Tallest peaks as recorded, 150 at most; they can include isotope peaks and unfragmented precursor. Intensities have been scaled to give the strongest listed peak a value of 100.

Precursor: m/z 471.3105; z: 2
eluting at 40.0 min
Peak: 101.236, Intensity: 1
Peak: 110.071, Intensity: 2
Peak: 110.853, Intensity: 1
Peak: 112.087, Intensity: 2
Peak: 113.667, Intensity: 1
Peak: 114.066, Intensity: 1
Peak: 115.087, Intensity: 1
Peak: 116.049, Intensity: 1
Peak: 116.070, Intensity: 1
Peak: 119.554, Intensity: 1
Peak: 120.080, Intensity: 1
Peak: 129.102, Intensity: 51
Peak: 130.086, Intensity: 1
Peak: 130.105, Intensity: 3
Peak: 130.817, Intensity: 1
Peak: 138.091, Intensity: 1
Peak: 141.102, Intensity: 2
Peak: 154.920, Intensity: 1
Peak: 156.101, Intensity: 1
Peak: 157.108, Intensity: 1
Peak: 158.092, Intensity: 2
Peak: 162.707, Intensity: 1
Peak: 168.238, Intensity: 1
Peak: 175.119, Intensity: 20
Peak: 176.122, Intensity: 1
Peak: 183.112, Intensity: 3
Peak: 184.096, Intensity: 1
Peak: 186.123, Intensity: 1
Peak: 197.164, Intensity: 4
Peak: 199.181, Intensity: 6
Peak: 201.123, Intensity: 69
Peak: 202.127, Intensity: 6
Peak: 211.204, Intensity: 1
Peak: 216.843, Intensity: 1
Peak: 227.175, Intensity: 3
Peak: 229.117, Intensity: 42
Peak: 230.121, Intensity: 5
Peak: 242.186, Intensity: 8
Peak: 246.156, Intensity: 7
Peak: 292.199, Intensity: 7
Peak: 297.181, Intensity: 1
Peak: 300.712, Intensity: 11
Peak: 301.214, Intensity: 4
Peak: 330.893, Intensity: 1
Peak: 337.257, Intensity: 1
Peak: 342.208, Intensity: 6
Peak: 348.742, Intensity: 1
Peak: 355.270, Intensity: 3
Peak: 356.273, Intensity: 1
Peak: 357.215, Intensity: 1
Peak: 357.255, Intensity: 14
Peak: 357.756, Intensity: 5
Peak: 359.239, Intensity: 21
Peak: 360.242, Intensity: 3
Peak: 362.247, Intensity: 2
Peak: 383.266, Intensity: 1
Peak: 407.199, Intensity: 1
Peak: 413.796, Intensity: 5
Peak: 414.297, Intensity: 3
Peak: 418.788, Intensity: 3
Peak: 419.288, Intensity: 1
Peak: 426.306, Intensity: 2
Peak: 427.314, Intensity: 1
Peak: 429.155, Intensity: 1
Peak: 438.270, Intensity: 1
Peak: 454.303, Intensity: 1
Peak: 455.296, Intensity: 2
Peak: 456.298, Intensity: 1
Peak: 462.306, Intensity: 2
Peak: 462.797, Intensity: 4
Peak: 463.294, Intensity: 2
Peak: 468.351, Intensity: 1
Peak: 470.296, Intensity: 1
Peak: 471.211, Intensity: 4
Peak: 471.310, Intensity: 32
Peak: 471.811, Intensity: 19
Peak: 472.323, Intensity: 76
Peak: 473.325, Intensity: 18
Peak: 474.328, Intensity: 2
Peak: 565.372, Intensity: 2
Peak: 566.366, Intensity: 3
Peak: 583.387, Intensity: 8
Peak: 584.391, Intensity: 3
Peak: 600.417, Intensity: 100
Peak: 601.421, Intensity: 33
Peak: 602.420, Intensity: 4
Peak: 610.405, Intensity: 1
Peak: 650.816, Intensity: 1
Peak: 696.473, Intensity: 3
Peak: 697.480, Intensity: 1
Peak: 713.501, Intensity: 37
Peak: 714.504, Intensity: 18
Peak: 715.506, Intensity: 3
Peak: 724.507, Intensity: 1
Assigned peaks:
y1 175.119
y2 246.156
y3 359.239
y5 600.417
y5^2+ 300.712
y6 713.501
y6^2+ 357.255
y7^2+ 413.796
b2 229.117
y1-H2O 157.108
y1-NH3 158.092
y4-NH3 455.296
b5-H2O 565.372
a2 201.123
prec-H2O^2+ 462.306
prec-NH3^2+ 462.797
prec^2+ 471.310
int(LI-CO) 199.181
int(LI) 227.175
int(IK) 242.186
int(LIK) 355.270
int(KLLA) 426.306
int(LIKL) 468.351
Imm-R-NH3 112.087
y1 iso1 176.122
a2 iso1 202.127
b2 iso1 230.121
y5^2+ iso1 301.214
int(LIK) iso1 356.273
y6^2+ iso1 357.756
y3 iso1 360.242
y7^2+ iso1 414.297
int(KLLA) iso1 427.314
y4-NH3 iso1 456.298
prec^2+ iso1 471.811
y5 iso1 601.421
y5 iso2 602.420
y6 iso1 714.504
y6 iso2 715.506
Assignment: DLIKLLAR
Reliability: very strong, 99%
Other candidates: none in contention
Modified residues: none
Molecular formula: C43H80N12O11
Precursor error: -0.5 ppm
Share of listed intensity explained: 68%
Bond coverage: 6 of 7
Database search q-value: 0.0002
Taxon: Homo sapiens

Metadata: The biological material was derived from Homo sapiens. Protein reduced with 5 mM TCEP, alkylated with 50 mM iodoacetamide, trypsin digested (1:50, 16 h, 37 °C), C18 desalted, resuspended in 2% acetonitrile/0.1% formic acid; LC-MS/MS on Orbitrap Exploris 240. Proteolysis: trypsin. Acquired on Orbitrap Exploris 240 with HCD.